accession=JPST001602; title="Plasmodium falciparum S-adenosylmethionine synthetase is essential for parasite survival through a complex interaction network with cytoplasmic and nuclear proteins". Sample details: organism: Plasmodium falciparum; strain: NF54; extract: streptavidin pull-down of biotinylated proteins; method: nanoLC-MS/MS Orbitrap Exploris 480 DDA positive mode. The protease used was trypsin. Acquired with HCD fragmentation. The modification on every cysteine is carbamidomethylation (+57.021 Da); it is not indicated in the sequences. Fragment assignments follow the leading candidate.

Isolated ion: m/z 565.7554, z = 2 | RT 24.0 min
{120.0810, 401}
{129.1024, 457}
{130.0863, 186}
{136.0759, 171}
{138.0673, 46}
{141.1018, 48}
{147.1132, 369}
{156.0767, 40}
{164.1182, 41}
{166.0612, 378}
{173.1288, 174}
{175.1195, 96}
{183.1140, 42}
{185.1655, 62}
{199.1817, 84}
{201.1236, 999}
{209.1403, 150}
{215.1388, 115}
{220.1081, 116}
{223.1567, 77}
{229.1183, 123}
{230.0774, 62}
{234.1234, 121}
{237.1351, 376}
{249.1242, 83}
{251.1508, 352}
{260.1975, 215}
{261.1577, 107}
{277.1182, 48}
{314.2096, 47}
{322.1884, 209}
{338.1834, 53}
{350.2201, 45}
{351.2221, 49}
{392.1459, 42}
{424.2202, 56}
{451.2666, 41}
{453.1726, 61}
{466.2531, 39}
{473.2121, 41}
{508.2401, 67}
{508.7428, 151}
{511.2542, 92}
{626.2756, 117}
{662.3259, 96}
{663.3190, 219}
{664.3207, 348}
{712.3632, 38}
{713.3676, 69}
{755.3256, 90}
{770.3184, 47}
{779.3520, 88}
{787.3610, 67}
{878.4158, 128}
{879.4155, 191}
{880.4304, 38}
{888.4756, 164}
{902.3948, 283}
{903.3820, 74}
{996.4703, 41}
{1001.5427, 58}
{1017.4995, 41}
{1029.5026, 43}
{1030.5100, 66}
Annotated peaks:
| m/z | ion |
|---|---|
| 147.11 | y1 +K |
| 261.16 | y2 +N |
| 424.22 | y3 +Y |
| 511.25 | y4 +S |
| 626.28 | y5 +D |
| 755.33 | y6 +E |
| 902.39 | y7 +F |
| 508.24 | y8^2+ +I |
| 229.12 | b2 +DI |
| 129.10 | y1-H2O |
| 130.09 | y1-NH3 |
| 201.12 | a2 |
| 392.15 | int. FED |
| 120.08 | immonium F |
| 136.08 | immonium Y |
Peptide call: DIFEDSYNK (99%)
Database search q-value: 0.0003